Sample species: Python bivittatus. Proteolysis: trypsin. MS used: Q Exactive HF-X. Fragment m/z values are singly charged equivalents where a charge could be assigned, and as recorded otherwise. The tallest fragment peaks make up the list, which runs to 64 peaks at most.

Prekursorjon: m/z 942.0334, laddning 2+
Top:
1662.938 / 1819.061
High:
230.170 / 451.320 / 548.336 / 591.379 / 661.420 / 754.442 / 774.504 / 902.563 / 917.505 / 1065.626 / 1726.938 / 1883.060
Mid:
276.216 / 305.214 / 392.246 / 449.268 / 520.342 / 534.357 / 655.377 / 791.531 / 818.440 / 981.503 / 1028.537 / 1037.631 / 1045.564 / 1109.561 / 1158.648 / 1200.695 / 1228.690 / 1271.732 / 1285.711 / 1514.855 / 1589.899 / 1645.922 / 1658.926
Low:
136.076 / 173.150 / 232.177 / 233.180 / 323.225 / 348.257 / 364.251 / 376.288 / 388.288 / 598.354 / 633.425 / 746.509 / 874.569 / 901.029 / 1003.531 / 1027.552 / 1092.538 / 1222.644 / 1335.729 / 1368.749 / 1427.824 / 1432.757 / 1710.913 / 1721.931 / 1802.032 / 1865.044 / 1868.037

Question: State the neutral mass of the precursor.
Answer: 1882.052 Da, i.e. (m/z − 1.00728) × 2.

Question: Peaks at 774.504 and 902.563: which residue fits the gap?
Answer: Subtraction gives 128.059, which matches the residue mass of glutamine (Q) (128.059).

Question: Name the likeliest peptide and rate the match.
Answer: (+304.21)-SGVLLQYYGM(+15.99)K(+304.21), 0.99

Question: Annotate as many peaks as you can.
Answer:
* 136.076 = imm(Y)
* 305.214 = cleaved tag
* 364.251 = a(1)
* 392.246 = b(1)
* 449.268 = b(2)
* 451.320 = y(1)
* 520.342 = a(3)
* 534.357 = y(2)-64
* 548.336 = b(3)
* 591.379 = y(3)-64
* 598.354 = y(2)
* 633.425 = a(4)
* 655.377 = y(3)
* 661.420 = b(4)
* 746.509 = a(5)
* 754.442 = y(4)-64
* 774.504 = b(5)
* 818.440 = y(4)
* 874.569 = a(6)
* 902.563 = b(6)
* 917.505 = y(5)-64
* 981.503 = y(5)
* 1037.631 = a(7)
* 1045.564 = y(6)-64
* 1065.626 = b(7)
* 1092.538 = y(6)-17
* 1109.561 = y(6)
* 1158.648 = y(7)-64
* 1200.695 = a(8)
* 1222.644 = y(7)
* 1228.690 = b(8)
* 1271.732 = y(8)-64
* 1285.711 = b(9)
* 1335.729 = y(8)
* 1368.749 = b(10)-64
* 1427.824 = y(10)-64
* 1432.757 = b(10)
* 1883.060 = prec

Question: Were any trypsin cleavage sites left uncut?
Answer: None were missed.

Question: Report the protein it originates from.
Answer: Citrate synthase (CS, A0A9F2Q3X3), residues 408 to 418.

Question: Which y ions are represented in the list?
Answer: y1, y2, y3, y4, y5, y6, y7 and y8.

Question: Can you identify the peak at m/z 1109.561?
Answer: That's y(6) at m/z 1109.561, in other words the last 6 residues (QYYGMK), charge 1+.